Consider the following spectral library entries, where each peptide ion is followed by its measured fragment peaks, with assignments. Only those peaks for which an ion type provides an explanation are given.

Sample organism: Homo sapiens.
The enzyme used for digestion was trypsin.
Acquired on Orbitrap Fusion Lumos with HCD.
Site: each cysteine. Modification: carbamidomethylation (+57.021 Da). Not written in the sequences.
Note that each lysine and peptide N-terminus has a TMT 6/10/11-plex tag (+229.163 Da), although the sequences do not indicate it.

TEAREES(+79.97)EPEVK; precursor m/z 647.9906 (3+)
199.108 14 internal EP-28
227.103 21 internal EP
230.170 100 cleaved tag
303.223 5 a1
326.171 5 internal PEV
331.218 16 b1
344.203 13 b4(2+)
376.276 49 y1
408.725 6 b5(2+)
432.265 11 a2
460.260 35 b2
473.246 12 b6(2+)
475.344 40 y2
503.303 4 a3
507.756 16 b7-98(2+)
531.298 20 b3
572.278 9 b8-98(2+)
586.377 8 y3-18
604.387 17 y3
670.372 21 b4-17
685.326 6 b10-98(2+)
692.868 4 y10-98(2+)
701.439 44 y4
799.415 15 b5-17
812.472 5 y5-18
830.482 3 y5
899.502 4 y6-98
917.491 4 a6
928.457 4 b6-17
945.483 4 b6
997.477 5 y6
1014.506 2 b7-98
1028.545 2 y7-98
1126.520 3 y7
1143.544 3 b8-98
1369.643 3 b10-98
Certainty: secure, 99%

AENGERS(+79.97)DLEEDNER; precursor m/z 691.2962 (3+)
175.119 19 y1
230.170 100 cleaved tag
273.212 7 a1
301.208 7 b1
304.161 3 y2
401.178 4 y3-17
402.255 3 a2
418.204 14 y3
430.250 7 b2
533.230 3 y4
535.755 2 b8-98(2+)
544.292 5 b3
573.323 2 a4
601.313 6 b4
662.274 3 y5
702.362 2 a5
730.355 5 b5
773.306 2 y6-18
791.315 4 y6
904.399 7 y7
1019.426 2 y8
1088.448 3 y9-98
Certainty: secure, 99%

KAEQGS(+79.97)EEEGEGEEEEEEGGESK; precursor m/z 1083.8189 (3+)
187.071 28 internal EG
230.170 100 cleaved tag
231.097 9 internal EE-28
241.082 28 internal EE-18
244.093 6 internal GEG
259.092 20 internal EE
298.103 10 internal EEG-18
316.114 7 internal EEG
329.736 3 b2(2+)
376.276 24 y1
394.258 16 b3(2+)
458.287 8 b4(2+)
463.308 32 y2
486.798 7 b5(2+)
521.308 17 b6-98(2+)
559.433 9 a1
585.829 12 b7-98(2+)
587.429 30 b1
592.350 7 y3
630.471 3 a2
649.372 13 y4
650.351 13 b8-98(2+)
658.467 8 b2
688.382 2 y5-18
706.394 28 y5
714.873 7 b9-98(2+)
743.383 6 b10-98(2+)
759.513 8 a3
787.509 16 b3
807.905 2 b11-98(2+)
808.407 3 b11-98(2+) isotope
817.425 4 y6-18
835.436 12 y6
887.572 6 a4
915.567 10 b4
946.469 4 y7-18
964.481 6 y7
972.590 4 b5
1041.610 2 b6-98
1075.510 3 y8-18
1093.520 4 y8
1170.654 4 b7-98
Certainty: secure, 99%